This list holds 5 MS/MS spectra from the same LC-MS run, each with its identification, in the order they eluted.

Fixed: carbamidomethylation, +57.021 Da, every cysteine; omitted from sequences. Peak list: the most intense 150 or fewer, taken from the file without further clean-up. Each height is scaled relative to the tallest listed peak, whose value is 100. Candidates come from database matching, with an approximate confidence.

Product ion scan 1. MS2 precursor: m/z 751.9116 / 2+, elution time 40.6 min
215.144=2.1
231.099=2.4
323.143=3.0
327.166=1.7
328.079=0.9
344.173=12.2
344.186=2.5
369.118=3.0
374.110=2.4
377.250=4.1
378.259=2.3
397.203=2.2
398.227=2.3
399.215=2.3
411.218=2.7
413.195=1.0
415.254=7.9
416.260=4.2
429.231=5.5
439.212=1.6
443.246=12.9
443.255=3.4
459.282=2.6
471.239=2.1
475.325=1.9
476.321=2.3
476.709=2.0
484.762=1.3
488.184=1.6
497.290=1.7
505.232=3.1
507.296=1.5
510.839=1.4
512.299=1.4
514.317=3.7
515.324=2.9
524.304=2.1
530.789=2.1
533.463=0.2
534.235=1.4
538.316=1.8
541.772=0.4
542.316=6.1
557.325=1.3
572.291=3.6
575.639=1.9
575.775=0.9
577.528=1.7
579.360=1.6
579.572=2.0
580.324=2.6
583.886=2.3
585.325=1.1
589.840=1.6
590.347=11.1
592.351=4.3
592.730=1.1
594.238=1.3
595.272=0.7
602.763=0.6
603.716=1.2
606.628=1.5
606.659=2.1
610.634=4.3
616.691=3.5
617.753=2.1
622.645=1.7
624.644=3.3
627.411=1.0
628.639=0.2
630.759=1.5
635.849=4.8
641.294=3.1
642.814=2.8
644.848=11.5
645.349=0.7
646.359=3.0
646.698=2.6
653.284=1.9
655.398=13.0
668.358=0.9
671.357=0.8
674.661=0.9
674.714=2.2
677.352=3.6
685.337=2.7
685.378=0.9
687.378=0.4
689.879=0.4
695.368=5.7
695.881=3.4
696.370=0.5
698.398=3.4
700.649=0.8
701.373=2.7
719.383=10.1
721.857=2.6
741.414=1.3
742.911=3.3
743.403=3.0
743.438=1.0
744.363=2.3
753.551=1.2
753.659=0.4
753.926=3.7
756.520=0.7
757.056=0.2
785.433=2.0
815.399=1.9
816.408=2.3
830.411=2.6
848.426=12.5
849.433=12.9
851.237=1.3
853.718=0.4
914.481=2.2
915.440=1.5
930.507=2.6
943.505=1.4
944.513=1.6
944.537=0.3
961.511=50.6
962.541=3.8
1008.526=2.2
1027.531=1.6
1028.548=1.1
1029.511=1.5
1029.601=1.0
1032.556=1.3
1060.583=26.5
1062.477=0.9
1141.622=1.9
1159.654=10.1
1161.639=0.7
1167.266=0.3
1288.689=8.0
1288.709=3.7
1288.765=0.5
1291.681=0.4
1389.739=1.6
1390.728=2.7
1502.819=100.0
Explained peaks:
1502.819  precursor
961.511  y8
1060.583  y9
655.398  b6
849.433  y7 13C
443.246  b4
848.426  y7
644.848  y11^2+
590.347  y5
1159.654  y10
719.383  y6
415.254  a4
542.316  b5
695.368  y12^2+
429.231  internal TEVV
635.849  y11-18^2+
416.260  a4 13C
514.317  a5
1288.709  y11
742.911  precursor-18^2+
743.403  precursor-17^2+
701.373  y6-18
580.324  y10^2+
830.411  y7-18
344.186  b3
471.239  internal VLEE
530.789  y9^2+
524.304  b5-18
475.325  y4
1141.622  y10-18
1389.739  y12
944.513  y8-18 13C
943.505  y8-18
645.349  y11^2+ 13C
Interpretation: ITEVVLEEDVTKK
Match confidence: confident, 99%
Molecular formula: C66H115N15O24
Theoretical neutral mass: 1501.8239 Da
Explained intensity: 62%
Source protein: A-kinase anchoring protein 12 (AKAP12, A0A3Q1MSB2)

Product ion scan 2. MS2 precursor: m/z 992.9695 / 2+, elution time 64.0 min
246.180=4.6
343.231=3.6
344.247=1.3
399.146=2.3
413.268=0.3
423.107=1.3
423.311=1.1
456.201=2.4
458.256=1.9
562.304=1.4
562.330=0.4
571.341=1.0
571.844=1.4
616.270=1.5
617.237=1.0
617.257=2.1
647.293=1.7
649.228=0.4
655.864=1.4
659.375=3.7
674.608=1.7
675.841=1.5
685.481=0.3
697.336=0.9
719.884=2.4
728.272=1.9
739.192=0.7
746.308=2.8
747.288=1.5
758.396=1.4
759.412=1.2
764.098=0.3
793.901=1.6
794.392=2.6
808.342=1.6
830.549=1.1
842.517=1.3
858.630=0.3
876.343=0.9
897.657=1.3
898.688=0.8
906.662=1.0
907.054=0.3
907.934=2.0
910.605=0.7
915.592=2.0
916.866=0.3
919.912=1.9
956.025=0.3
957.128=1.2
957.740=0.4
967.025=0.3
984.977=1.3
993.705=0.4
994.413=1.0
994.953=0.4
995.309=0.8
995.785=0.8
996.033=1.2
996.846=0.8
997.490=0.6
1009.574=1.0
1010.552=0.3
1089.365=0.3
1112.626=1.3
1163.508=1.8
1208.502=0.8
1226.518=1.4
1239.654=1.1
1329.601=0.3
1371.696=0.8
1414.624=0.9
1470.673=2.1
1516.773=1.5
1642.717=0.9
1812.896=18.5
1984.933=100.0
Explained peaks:
1984.933  precursor
1812.896  y16
246.180  y2
343.231  y3
746.308  b7
399.146  b4
617.257  b6
728.272  b7-18
458.256  y4
919.912  b17^2+
793.901  y14^2+
675.841  y12-18^2+
758.396  y13^2+
1226.518  b11
759.412  y7
1239.654  y11
571.341  y5
1009.574  y9
1414.624  b13
1642.717  b15
1208.502  b11-18
Interpretation: GDPEAFEETHLTSLDPVK
Match confidence: confident, 99%
Molecular formula: C87H133N21O32
Theoretical neutral mass: 1983.9426 Da
Explained intensity: 71%
Source protein: Pyridoxine-5'-phosphate oxidase (PNPO, Q5E9K3)

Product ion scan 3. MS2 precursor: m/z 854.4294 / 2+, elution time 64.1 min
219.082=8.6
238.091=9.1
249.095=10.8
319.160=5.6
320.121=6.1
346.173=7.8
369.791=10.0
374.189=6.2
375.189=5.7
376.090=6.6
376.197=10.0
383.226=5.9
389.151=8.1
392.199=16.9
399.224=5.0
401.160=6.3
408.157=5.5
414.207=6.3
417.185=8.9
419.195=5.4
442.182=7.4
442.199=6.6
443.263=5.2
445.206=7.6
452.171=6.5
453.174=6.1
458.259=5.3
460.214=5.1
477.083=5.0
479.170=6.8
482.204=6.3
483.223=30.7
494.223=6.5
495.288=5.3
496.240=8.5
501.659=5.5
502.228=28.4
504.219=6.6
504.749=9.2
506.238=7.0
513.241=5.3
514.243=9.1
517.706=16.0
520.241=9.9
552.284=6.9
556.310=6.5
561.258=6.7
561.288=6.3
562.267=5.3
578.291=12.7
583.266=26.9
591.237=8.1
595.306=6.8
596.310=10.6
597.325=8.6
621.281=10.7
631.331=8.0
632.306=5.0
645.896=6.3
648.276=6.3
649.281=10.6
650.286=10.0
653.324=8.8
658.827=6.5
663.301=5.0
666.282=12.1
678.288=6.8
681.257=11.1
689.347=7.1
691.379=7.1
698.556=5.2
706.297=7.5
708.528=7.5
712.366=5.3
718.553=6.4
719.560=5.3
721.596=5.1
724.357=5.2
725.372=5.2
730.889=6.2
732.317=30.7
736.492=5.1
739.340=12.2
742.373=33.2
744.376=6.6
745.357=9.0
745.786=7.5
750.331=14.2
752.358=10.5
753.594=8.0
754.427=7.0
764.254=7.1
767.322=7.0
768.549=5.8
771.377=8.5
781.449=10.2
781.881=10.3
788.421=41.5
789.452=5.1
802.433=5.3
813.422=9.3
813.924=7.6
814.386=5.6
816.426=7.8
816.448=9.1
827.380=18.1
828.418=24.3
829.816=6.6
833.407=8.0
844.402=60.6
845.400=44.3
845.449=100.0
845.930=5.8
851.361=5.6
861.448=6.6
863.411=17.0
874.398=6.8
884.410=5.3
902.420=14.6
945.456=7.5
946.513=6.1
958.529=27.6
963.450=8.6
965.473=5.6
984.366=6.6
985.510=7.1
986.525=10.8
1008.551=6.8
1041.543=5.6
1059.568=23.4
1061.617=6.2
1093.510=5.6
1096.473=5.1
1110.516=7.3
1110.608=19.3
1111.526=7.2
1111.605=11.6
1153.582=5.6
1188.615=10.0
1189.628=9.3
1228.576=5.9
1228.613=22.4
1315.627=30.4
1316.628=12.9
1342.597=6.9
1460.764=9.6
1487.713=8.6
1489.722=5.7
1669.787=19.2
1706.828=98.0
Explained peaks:
845.449  y8
788.421  y7
732.317  b7-18
502.228  b5-18
958.529  y9
828.418  y8-17
1059.568  y10
863.411  b8
902.420  b9-18
750.331  b7
578.291  y5
249.095  b2
649.281  b6
781.449  y8-64
1188.615  y11
520.241  b5
1189.628  y11 13C
389.151  b4-18
691.379  y6
561.258  y5-17
320.121  b3
845.930  precursor-17^2+
419.195  internal M(ox)ASL
495.288  internal PLING
Interpretation: TM(ox)ASLETIGPLINGM(ox)K
Match confidence: confident, 99%
Molecular formula: C72H126N18O25S2
Theoretical neutral mass: 1706.8583 Da
Explained intensity: 26%
Source protein: DnaJ heat shock protein family (Hsp40) member C13 (DNAJC13, A0AAA9SZH0)

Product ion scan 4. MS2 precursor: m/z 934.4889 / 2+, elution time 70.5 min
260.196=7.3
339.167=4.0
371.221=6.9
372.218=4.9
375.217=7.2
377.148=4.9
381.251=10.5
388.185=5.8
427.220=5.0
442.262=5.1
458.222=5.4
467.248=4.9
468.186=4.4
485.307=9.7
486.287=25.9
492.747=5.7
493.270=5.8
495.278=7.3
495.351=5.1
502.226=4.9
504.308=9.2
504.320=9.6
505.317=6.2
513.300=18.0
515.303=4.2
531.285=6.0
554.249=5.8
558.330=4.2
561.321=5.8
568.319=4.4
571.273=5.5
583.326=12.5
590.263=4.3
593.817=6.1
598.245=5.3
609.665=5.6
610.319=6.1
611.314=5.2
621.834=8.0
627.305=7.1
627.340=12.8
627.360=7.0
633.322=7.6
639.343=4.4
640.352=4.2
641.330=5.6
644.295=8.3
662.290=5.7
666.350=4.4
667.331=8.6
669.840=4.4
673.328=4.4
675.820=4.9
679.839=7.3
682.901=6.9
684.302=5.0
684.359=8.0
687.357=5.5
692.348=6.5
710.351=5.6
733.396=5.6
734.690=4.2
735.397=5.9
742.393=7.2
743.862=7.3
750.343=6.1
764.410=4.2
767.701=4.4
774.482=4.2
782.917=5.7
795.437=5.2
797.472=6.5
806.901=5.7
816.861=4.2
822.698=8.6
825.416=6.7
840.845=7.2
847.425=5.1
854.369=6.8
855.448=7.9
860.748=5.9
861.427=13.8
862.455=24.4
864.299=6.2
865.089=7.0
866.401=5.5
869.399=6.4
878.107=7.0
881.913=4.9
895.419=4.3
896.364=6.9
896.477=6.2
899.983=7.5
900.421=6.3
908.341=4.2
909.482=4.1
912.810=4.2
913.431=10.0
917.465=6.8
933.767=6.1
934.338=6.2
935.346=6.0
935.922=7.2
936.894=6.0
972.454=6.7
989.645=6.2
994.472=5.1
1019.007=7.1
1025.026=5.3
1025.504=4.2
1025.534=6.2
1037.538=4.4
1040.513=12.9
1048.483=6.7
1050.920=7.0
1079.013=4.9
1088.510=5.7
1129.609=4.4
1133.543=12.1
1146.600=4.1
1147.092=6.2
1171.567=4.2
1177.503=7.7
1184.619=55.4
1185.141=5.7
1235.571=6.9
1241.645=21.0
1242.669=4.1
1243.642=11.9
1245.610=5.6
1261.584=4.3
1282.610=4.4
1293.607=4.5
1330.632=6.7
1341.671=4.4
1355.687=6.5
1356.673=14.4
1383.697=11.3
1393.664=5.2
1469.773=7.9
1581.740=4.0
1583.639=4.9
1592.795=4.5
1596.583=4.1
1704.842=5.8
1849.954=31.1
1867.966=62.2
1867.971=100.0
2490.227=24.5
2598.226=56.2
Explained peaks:
1867.971  precursor
1184.619  y11
486.287  y4
862.455  y8
1241.645  y12
513.300  b6
861.427  b10-17
627.340  b7
485.307  a6
667.331  b8-17
684.359  b8
260.196  y2
495.278  b6-18
371.221  y3-18
1355.687  y13
610.319  b7-17
1704.842  b18-17
782.917  y15-17^2+
666.350  b8-18
669.840  y13-17^2+
Interpretation: AAGSLLNGPPQFSAAPEIK
Match confidence: probable, 90%
Molecular formula: C84H134N22O26
Theoretical neutral mass: 1866.9840 Da
Explained intensity: 27%
Source protein: CCR4-NOT transcription complex subunit 3 (CNOT3, E1BCS1)

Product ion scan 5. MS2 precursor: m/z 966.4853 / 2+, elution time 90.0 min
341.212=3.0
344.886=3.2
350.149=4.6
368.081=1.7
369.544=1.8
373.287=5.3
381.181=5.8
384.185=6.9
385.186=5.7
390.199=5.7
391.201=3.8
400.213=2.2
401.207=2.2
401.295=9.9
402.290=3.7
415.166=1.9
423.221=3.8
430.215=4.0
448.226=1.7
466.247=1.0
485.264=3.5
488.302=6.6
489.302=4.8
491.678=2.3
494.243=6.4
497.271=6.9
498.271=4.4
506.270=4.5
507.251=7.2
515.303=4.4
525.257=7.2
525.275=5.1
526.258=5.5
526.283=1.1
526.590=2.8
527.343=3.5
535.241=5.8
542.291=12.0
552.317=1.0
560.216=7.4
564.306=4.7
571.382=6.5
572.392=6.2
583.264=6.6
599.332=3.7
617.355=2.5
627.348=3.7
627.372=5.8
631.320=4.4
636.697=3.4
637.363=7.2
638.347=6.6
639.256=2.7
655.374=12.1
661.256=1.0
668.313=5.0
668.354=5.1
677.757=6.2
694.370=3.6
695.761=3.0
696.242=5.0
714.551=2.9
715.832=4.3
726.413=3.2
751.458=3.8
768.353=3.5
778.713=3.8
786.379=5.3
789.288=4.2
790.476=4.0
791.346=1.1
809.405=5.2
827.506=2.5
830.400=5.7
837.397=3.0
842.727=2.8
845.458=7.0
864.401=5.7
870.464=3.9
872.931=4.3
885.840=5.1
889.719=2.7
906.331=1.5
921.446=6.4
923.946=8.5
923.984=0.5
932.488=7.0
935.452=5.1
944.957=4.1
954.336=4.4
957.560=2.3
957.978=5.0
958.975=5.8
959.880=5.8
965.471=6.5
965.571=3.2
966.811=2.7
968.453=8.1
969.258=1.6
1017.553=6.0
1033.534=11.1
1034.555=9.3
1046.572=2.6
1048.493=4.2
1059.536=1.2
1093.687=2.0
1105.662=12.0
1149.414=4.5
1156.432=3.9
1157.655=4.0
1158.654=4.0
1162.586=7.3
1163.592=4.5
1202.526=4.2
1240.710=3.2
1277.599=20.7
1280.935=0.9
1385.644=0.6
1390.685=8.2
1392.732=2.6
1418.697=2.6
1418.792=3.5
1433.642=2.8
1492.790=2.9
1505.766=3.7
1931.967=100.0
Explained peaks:
1931.967  precursor
1277.599  y11
655.374  b7
542.291  b6
1033.534  y9
1390.685  y12
1162.586  y10
525.257  b6-17
637.363  b7-18
932.488  y8
845.458  y7
488.302  y4
638.347  b7-17
809.405  y14^2+
957.978  precursor-17^2+
1163.592  y10 13C
872.931  y16-17^2+
1202.526  b12
599.332  y5-18
617.355  y5
Interpretation: LGSGNLIDETSDIEDLLK
Match confidence: confident, 99%
Molecular formula: C82H138N20O33
Theoretical neutral mass: 1930.9735 Da
Explained intensity: 36%
Source protein: BMS1 ribosome biosis factor (BMS1, E1BPP2)

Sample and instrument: The sample comes from Bos taurus. Conditions of this sample: strain: Holstein (donor dams); material: pooled embryos; setting: developed in vivo; time: blastocyst. The peptides result from digestion with trypsin. The instrument in this experiment was timsTOF Pro.